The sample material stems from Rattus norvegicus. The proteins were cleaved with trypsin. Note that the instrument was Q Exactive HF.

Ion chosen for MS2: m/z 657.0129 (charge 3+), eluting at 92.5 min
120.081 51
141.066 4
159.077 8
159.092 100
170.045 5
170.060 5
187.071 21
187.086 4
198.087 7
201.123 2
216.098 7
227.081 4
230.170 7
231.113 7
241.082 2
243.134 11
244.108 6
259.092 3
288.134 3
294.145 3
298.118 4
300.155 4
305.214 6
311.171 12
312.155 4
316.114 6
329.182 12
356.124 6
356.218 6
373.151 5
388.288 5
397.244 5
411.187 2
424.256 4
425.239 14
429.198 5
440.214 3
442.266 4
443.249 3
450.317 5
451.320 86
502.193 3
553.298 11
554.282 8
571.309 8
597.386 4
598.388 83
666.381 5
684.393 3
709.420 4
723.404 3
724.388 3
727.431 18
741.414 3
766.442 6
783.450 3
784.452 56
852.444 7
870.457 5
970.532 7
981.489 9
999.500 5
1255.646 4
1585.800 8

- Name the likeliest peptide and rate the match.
  QSILELGEEWGEFK[TMTpro]
Probability correct: 99%
Not ruled out: none close

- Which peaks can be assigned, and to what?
  imm(F) 120.081, internal-GE-CO 159.077, imm(W) 159.092, internal-GE 187.071, b2-H2O 198.087, internal-SI 201.123, b2 216.098, internal-EE-H2O 241.082, internal-LE 243.134, internal-WG 244.108, internal-EE 259.092, internal-ELG 300.155, whole tag 305.214, b3-H2O 311.171, b3-NH3 312.155, internal-GEE 316.114, b3 329.182, internal-ILE 356.218, internal-EWG 373.151, b4-H2O 424.256, b4-NH3 425.239, internal-ELGE 429.198, b4 442.266, internal-SILE 443.249, y1 451.320, internal-GEEW 502.193, b5-H2O 553.298, b5-NH3 554.282, b5 571.309, y2 598.388, b6-H2O 666.381, b6 684.393, y3-H2O 709.420, b7-H2O 723.404, b7-NH3 724.388, y3 727.431, b7 741.414, y4-H2O 766.442, y4 784.452, b8-H2O 852.444, b8 870.457, y5 970.532, b9-H2O 981.489, b9 999.500

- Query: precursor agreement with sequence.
  The deviation from the calculated m/z of 657.0128 is +0.2 ppm.